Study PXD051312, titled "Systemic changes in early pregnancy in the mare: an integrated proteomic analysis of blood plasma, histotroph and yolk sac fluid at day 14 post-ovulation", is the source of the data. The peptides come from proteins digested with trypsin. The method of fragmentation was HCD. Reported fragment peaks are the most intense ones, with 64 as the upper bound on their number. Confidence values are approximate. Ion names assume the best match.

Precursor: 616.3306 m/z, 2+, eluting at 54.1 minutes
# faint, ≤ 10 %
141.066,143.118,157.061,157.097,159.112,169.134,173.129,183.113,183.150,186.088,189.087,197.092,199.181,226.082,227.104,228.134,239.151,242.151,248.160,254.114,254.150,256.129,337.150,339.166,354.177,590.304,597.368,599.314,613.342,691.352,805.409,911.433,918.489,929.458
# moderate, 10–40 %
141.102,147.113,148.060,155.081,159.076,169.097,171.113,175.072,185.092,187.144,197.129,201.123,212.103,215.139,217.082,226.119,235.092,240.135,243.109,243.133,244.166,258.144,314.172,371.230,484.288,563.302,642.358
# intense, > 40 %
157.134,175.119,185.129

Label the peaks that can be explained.
  148.060 y1
  235.092 y2
  563.302 y5
  805.409 y7
  918.489 y8
  185.129 b2
  314.172 b3
  217.082 y2-18
  157.134 a2
  484.288 internal-LNQK

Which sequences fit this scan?
  ALELNQKLSSE, firm

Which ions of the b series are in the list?
b2 and b3.